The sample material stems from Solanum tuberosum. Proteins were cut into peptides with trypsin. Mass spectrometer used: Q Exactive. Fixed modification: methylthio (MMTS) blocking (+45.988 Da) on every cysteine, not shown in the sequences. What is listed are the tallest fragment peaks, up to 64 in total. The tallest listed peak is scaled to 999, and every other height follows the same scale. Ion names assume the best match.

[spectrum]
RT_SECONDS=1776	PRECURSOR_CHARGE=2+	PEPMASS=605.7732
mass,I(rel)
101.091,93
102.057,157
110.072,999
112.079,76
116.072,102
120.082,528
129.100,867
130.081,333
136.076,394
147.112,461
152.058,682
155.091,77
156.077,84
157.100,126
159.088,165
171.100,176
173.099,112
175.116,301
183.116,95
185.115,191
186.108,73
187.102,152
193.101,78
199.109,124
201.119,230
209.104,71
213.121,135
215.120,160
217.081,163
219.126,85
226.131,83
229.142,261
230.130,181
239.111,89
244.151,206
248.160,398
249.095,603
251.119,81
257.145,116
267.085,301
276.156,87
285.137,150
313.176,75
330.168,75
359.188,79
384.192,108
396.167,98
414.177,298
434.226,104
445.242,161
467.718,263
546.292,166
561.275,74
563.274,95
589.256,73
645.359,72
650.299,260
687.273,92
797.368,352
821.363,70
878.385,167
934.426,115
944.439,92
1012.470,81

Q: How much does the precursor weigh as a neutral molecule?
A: 1209.532 Da, where the mass equals 2 times (m/z − 1.00728).

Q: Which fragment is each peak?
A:
y(1)	147.112
y(2)	248.160
y(4)	434.226
y(6)	650.299
y(7)	797.368
y(8)	934.426
y(8)^2	467.718
b(3)	414.177
b(3)-H2O	396.167
imm. H	110.072
imm. F	120.082

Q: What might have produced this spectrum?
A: FEHFSEGETK [very high, 99%]

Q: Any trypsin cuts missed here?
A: It has none.

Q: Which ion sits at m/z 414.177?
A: The m/z 414.177 peak is b(3), meaning the first 3 residues (FEH), charge 1+.